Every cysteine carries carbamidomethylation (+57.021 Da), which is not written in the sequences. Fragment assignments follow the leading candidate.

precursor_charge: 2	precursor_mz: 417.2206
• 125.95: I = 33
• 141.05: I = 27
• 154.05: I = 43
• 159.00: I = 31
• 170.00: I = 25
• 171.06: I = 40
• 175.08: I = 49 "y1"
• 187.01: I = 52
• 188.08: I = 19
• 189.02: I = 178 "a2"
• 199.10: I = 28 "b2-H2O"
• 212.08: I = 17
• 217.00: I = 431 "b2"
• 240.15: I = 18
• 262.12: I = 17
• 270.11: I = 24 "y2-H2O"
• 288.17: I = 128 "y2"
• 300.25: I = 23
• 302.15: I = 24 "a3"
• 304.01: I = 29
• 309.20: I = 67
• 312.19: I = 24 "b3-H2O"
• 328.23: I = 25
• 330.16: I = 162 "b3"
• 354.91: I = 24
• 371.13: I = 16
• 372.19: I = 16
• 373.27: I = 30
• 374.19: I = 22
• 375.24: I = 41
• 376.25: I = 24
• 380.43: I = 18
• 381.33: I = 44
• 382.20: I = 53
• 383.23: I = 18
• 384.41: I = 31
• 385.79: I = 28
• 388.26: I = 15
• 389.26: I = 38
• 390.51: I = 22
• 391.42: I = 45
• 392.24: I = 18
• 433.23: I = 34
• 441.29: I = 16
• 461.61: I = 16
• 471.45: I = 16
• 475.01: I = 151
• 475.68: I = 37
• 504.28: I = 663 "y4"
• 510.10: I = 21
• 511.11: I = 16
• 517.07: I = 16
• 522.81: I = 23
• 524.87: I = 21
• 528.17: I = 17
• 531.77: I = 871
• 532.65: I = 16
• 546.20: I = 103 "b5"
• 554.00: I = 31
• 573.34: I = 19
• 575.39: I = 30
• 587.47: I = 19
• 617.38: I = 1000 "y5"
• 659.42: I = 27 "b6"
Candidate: SEISELR (confidence 0.60); or SEITDLR (confidence 0.15); or anything else (confidence 0.25)
Measured neutral mass: 832.427 Da

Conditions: Proteolysis: trypsin. For these spectra the fragmentation method was CID. Fragment masses are of low resolution, good to about 0.5 m/z.